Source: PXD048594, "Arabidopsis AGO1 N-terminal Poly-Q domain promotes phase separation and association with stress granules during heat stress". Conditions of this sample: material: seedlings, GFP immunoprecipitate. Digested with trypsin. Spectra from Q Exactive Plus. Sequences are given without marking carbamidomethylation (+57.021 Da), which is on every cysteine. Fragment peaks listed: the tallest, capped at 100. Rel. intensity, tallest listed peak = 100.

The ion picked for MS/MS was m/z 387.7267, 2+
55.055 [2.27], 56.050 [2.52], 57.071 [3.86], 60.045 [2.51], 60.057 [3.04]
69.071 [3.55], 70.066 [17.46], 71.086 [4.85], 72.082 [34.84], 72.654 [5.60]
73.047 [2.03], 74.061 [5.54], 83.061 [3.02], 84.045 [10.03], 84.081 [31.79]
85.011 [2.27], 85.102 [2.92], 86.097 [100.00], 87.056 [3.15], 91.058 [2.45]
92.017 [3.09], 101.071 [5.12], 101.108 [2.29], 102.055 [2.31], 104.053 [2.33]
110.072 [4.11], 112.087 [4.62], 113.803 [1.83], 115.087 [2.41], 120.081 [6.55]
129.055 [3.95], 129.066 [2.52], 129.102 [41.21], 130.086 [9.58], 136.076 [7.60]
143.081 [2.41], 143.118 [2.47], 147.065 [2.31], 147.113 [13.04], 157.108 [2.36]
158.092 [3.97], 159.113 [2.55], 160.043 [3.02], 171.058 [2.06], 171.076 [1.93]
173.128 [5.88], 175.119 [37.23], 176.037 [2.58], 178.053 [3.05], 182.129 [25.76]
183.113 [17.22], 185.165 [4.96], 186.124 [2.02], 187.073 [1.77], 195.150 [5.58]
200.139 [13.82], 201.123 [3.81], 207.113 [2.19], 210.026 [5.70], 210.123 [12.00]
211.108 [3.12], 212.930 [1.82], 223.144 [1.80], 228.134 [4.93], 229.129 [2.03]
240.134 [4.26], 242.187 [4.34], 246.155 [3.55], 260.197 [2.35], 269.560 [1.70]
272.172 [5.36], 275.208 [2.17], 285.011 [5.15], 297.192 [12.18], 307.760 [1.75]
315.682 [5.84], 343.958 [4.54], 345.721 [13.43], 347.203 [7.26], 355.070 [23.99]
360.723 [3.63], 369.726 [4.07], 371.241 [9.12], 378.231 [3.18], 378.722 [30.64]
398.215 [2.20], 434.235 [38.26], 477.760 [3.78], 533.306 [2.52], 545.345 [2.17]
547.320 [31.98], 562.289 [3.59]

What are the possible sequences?
1) QVISTAR, 0.98

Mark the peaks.
- immonium S, 60.05
- immonium V, 72.08
- immonium T, 74.06
- immonium Q-17, 84.05
- immonium L/I, 86.10
- a1, 101.07
- immonium R-17, 112.09
- y1-18, 157.11
- y1-17, 158.09
- int IS-28, 173.13
- y1, 175.12
- int IS-18, 183.11
- a2, 200.14
- int IS, 201.12
- b2-18, 210.12
- b2-17, 211.11
- b2, 228.13
- y2-17, 229.13
- y2, 246.16
- y3, 347.20
- precursor-18(2+), 378.72
- y4, 434.24
- y5, 547.32

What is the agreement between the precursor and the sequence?
We calculate m/z 387.7271, so the error is -0.9 ppm.

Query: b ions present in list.
b2.